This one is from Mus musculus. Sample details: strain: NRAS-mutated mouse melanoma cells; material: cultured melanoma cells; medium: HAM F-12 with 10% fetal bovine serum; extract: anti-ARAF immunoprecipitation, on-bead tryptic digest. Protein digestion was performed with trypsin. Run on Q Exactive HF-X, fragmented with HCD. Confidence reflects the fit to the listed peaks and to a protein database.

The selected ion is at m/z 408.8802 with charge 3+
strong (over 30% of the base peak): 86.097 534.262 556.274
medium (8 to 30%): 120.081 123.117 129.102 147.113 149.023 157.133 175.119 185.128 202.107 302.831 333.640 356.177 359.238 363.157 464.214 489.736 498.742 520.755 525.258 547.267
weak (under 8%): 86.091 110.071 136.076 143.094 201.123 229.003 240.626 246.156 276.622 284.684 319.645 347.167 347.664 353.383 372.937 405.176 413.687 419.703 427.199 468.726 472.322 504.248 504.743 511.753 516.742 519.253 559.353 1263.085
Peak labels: 175.119 y1 +R, 246.156 y2 +A, 359.238 y3 +I, 472.322 y4 +L, 559.353 y5 +S, 413.687 y7^2+ +D(+37.95)N, 464.214 y8^2+ +T, 520.755 y9^2+ +L, 556.274 y10^2+ +A, 185.128 b2 +IA, 405.176 y7-17^2+, 511.753 y9-18^2+, 547.267 y10-18^2+, 157.133 a2, 201.123 internal SL, 86.097 imm. L/I
Peptide matches:
* IALTDNSLIAR and a calcium ion in place of two protons (+37.947 Da), position not fixed by the fragments (very likely, 90%)
Protein's organism: Mus musculus
Measured neutral mass: 1223.619 Da